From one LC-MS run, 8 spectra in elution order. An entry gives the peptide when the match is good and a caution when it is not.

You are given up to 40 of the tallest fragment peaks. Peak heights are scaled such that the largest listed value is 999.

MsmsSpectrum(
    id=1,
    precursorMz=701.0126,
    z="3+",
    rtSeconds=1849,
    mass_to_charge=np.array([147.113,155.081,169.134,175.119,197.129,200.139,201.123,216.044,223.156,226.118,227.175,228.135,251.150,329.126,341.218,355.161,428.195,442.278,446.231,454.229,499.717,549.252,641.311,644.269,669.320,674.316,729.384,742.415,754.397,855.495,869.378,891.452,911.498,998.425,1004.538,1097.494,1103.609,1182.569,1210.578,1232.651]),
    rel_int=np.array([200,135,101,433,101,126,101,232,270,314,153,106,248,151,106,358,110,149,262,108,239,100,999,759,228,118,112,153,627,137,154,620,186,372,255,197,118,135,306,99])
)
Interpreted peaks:
- y1, 175.119
- y6, 641.311
- y7, 754.397
- y8, 891.452
- y8++, 446.231
- y9, 1004.538
- y10, 1103.609
- y11, 1232.651
- y13++, 729.384
- b6, 644.269
- b8, 869.378
- b9, 998.425
- b10, 1097.494
- b11, 1210.578
- b12++, 674.316
- b4-H2O, 428.195
- int NL-CO, 200.139
- int LH-CO, 223.156
- int PQ, 226.118
- int NL, 228.135
- int LH, 251.150
- int PQE, 355.161
- int PQEV, 454.229
Candidates, best first: {"M[Oxidation]NLASE[Dehydrated]PQEVLHIGSAHNR": "20%", "M[Oxidation]NLAS[Dehydrated]EPQEVLHIGSAHNR": "15%"}
The site of the modification is ambiguous.

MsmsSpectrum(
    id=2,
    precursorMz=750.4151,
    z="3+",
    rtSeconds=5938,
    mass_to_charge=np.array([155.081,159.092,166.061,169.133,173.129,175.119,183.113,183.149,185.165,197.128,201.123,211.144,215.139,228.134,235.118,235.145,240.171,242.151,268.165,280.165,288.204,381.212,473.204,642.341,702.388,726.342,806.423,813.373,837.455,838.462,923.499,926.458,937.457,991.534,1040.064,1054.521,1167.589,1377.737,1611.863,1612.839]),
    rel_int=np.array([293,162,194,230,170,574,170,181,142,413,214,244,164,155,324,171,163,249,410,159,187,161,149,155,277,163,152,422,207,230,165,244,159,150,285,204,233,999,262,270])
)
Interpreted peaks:
- y1, 175.119
- y6, 726.342
- y7, 813.373
- y8, 926.458
- y9, 1054.521
- y12, 1377.737
- y14++, 806.423
- y18++, 991.534
- y19++, 1040.064
- b2, 268.165
- a2, 240.171
- int PG, 155.081
- int LS-CO, 173.129
- int LS-H2O, 183.113
- int PL-CO, 183.149
- int LS, 201.123
- int PL, 211.144
- int PH, 235.118
- int LQ, 242.151
Candidates, best first: {"[Carbamidomethyl]-IPGLLSPHPLLQLSYTATDR": "50%"}

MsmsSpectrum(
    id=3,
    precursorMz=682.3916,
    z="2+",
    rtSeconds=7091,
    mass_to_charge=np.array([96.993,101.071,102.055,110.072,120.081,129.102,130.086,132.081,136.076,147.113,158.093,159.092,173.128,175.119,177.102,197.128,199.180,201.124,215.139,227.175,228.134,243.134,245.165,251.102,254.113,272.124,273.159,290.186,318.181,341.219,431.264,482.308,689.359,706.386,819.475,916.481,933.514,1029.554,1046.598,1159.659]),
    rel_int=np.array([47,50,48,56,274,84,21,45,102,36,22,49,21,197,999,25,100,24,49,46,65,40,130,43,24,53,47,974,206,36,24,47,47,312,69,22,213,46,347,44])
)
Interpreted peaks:
- y1, 175.119
- y6, 706.386
- y7, 819.475
- y8, 933.514
- y9, 1046.598
- b2, 318.181
- b3, 431.264
- y1-NH3, 158.093
- y6-NH3, 689.359
- y8-NH3, 916.481
- a1, 177.102
- a2, 290.186
- int IL-CO, 199.180
- int IL, 227.175
- int LN, 228.134
- int ILN, 341.219
- imm(F), 120.081
Candidates, best first: {"[Carbamidomethyl]-FILNLPTFSVR": "70%"}

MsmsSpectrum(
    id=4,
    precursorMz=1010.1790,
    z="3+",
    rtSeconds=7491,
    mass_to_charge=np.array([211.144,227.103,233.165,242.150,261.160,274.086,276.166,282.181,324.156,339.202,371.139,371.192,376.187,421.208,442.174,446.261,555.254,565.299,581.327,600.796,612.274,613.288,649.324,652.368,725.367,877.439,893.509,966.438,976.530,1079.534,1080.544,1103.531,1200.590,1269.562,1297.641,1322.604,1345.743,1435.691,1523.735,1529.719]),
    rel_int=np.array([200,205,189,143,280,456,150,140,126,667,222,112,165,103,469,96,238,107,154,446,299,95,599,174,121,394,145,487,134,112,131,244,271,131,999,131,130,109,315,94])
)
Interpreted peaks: none made
Candidates, best first: unassigned

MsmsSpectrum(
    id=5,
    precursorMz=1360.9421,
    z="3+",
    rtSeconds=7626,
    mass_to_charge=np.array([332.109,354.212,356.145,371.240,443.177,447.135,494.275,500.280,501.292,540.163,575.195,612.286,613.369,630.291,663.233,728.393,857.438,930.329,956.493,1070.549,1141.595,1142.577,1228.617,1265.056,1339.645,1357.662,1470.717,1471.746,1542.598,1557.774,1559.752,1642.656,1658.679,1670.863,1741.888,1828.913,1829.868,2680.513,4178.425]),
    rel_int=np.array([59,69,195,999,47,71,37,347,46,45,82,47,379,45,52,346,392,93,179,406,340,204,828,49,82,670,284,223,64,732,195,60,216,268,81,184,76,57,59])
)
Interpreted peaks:
- y3, 371.240
- y4, 500.280
- y5, 613.369
- y6, 728.393
- y7, 857.438
- y8, 956.493
- y9, 1070.549
- y10, 1141.595
- y11, 1228.617
- y12, 1357.662
- y14, 1557.774
- y15, 1670.863
- y16, 1741.888
- y17, 1828.913
- b5, 575.195
- b8, 930.329
- b14, 1658.679
- y3-NH3, 354.212
- y12-H2O, 1339.645
- b13-NH3, 1542.598
- int SED, 332.109
- int PEE, 356.145
- int PEES, 443.177
- int SDED, 447.135
Candidates, best first: {"ENSEDPEESWENLVSDEDFSALSLESANVEDLEPVR selected as M+1": "95%"}
Formula: C172H259N43O72
Intensity explained: 83%
Cleavages seen: 17 of 35
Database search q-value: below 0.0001

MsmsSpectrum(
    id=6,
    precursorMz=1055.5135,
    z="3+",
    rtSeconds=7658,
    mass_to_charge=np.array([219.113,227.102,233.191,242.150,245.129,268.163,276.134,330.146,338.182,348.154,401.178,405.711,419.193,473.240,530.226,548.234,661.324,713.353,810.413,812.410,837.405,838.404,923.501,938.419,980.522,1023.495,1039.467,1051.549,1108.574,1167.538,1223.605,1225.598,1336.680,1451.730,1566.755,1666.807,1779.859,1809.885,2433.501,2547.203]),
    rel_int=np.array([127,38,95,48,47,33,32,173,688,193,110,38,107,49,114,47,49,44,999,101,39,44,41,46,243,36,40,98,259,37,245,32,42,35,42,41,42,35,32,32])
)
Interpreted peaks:
- y2, 338.182
- y5, 713.353
- y6, 810.413
- y6++, 405.711
- y7, 923.501
- y8, 980.522
- y9, 1051.549
- y10, 1108.574
- y11, 1223.605
- y12, 1336.680
- y13, 1451.730
- y15, 1666.807
- y16, 1779.859
- y18++, 1023.495
- b3, 348.154
- b4, 419.193
- b5, 548.234
- b6, 661.324
- b3-H2O, 330.146
- b4-H2O, 401.178
- b5-H2O, 530.226
- int AF, 219.113
- int LQ, 242.150
- int PF, 245.129
- int GIP, 268.163
- int PFLD, 473.240
Candidates, best first: {"EAFAELQTDIHELTNDLDGAGIPFLDYR selected as M+1": "98%"}
Formula: C141H211N35O48
Intensity explained: 86%
Cleavages seen: 17 of 27
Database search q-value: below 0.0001

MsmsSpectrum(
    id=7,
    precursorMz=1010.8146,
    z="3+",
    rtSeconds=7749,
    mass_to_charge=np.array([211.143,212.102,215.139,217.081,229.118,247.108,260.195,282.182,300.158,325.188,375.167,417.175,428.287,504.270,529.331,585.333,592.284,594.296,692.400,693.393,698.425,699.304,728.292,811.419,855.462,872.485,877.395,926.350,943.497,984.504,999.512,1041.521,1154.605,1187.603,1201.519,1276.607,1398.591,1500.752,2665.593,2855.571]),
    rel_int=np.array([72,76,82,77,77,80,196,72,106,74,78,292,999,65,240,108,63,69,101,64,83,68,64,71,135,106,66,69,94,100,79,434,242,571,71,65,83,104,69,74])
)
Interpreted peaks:
- y2, 260.195
- y4, 428.287
- y5, 529.331
- y6, 692.400
- y7, 855.462
- y8, 984.504
- y9, 1041.521
- y10, 1154.605
- y13, 1500.752
- b8, 926.350
- b12-NH3, 1398.591
- int TL, 215.139
- int SE, 217.081
- int PAL, 282.182
- int LGE, 300.158
- int TLC[Carbamidomethyl], 375.167
Candidates, best first: {"AVSEEC[Carbamidomethyl]SYFLQTLC[Carbamidomethyl]SVLGEYYTPALK selected as M+2": "55%", "AVSEEC[Carbamidomethyl]SYFLQ[Deamidated]TLC[Carbamidomethyl]SVLGEYYTPALK selected as M+1": "35%"}
The 1 Da shift has two readings: isotope or deamidation.

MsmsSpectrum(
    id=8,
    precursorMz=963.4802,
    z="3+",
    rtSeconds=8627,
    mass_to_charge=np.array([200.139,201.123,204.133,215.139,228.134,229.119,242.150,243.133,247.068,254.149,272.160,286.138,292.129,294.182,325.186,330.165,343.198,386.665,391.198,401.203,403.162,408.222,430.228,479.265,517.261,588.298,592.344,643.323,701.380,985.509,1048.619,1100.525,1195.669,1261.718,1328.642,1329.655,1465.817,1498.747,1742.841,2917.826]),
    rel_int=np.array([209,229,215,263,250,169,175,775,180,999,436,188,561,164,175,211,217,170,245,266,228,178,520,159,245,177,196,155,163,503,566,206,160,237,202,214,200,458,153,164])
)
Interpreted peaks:
- y2, 204.133
- y4, 430.228
- y5, 517.261
- y6, 588.298
- y7, 701.380
- y9, 985.509
- y10, 1100.525
- y12, 1328.642
- y14, 1498.747
- b3, 272.160
- b4, 401.203
- b6, 643.323
- y6-NH3++, 286.138
- b3-H2O, 254.149
- int QV-CO, 200.139
- int SL, 201.123
- int LE-CO, 215.139
- int QV, 228.134
- int LD, 229.119
- int AGL, 242.150
- int LE, 243.133
- int YQ, 292.129
- int SLE, 330.165
- int YQV, 391.198
- y12 isotope, 1329.655
Candidates, best first: {"ASLEIEYQVLDGAGLDIDFHLASPEGK selected as M+1": "55%", "ASLEIEYQ[Deamidated]VLDGAGLDIDFHLASPEGK": "35%"}
The 1 Da shift has two readings: isotope or deamidation.

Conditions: Species sampled: Homo sapiens. The study examines how stable lentiviral overexpression of HDAC5 changes the proteome of four urothelial carcinoma cell lines (RT112, VM-Cub-1, SW1710, UM-UC-3), each compared with its vector-only control. A benign immortalized urothelial cell line (HBLAK) with vector only was included as a non-cancerous reference. Experimental condition: strain: RT-112; material: cultured cells; genotype: empty vector control; health: urothelial carcinoma; medium: DMEM GlutaMAX with 10% fetal calf serum. Proteolysis was carried out with trypsin. Instrument = Q Exactive; fragmentation = HCD.